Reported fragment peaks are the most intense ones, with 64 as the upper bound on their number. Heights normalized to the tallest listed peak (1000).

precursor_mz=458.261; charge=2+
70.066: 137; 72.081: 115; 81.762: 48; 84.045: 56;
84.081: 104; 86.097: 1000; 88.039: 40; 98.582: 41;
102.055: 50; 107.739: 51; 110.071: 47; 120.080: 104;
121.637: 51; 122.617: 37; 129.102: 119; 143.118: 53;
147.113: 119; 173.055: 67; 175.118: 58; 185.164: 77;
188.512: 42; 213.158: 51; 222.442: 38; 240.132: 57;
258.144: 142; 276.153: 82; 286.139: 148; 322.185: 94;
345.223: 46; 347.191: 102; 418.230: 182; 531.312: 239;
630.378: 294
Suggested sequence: DGIVLAAEK - secure, 99%
Elemental formula: C40H70N10O14; Monoisotopic mass: 914.5073 Da; Bond coverage: 7 of 8; Measured neutral mass: 914.507 Da; Stretches of unproven order: D1-G2
Annotation:
147.11  y1+
276.15  y2+
347.19  y3+
418.23  y4+
531.31  y5+
630.38  y6+
173.06  b2+
286.14  b3+
129.10  y1-H2O+
88.04  a1+
258.14  a3+
185.16  internal IV-CO
213.16  internal IV
72.08  V immonium
84.05  E-H2O immonium
84.08  K-NH3 immonium
86.10  L/I immonium
102.06  E immonium

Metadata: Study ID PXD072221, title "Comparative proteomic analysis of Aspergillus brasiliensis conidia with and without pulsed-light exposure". The origin of the sample is Aspergillus brasiliensis CBS 101740. Sample conditions: strain: CBS 101740; material: conidia; treatment: pulsed light; dose: 1.24 J/cm2. Digestion: trypsin. Instrument of acquisition: Q Exactive HF.